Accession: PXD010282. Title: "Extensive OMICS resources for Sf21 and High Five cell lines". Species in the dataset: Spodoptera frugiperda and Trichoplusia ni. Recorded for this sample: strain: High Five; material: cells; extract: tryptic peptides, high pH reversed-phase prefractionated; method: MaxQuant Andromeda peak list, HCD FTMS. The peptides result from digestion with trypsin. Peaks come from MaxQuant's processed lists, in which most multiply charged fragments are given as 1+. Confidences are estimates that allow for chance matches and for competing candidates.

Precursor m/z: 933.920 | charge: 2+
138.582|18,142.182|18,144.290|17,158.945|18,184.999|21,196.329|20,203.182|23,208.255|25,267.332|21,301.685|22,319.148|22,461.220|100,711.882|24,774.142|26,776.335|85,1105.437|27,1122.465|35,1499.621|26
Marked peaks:
ion	m/z
y4	461.220
y8	776.335
y11	1122.465
y11-NH3	1105.437
Candidate sequences:
- ALTETTQC[Carbamidomethyl]SVGGNSPC[Carbamidomethyl]GK (prob. 0.60)
- anything else (prob. 0.40)